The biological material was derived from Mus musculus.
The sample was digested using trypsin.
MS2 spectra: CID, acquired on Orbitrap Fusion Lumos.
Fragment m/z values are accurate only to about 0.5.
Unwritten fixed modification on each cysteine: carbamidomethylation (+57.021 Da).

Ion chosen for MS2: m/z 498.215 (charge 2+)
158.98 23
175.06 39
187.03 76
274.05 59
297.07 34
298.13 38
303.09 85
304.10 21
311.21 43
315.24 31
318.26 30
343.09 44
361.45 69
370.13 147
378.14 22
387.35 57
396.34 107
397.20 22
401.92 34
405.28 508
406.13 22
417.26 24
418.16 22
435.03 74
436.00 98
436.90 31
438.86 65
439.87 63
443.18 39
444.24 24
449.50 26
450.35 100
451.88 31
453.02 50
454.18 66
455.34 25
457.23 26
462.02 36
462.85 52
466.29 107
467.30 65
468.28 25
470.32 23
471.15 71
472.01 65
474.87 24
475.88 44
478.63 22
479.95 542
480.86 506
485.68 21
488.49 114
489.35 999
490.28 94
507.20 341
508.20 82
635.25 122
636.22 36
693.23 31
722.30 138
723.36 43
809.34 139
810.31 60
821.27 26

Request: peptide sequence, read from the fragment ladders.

Precursor m/z = 498.215, charge = 2+, neutral mass = 994.415 Da.

y fragments, read from the C-terminus, starting with one water and one proton (19.018):
y1 175.06: +156.04 = R
y2 303.09: +128.03 = K/Q
y3 450.35: +147.26 = a mass that would fit F, or M(+15.99)
y4 507.20: +56.85 = G
y5 635.25: +128.05 = K/Q
y6 722.30: +87.05 = S
y7 809.34: +87.04 = S
End of the y ladder to MH+: 186.08 = possibly W, or A + D, or E + G, or S + V (order not shown)

Stepping through the b ions from the N-terminus, beginning from a proton (1.007):
b ion 187.03: +186.02 = possibly W, or A + D, or E + G, or S + V (order not shown)
b ion 274.05: +87.02 = S
b ion 693.23: +419.18 = a gap (residues unknown)
b ion 821.27: +128.04 = K/Q
The whole peptide (MH+ - H2O) lies 156.14 above the last b ion, matching R

These steps get as far as {186.02}SS(K/Q)G{147.26}(K/Q)R, leaving the gaps open.

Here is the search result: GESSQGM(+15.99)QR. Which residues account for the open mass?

- GE: calculated 186.064, observed 186.02
- M(+15.99): calculated 147.035, observed 147.26
The peptide's calculated mass is 994.414 Da.

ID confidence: 99%
Ion assignments:
mz,ion
175.06,y1
303.09,y2
450.35,y3
507.20,y4
635.25,y5
722.30,y6
809.34,y7
405.28,y7^2
187.03,b2
274.05,b3
693.23,b7
821.27,b8
396.34,y7-18^2
343.09,b4-18
471.15,b5-18
158.98,a2
489.35,precursor-18^2
508.20,y4+i
636.22,y5+i
723.36,y6+i
810.31,y7+i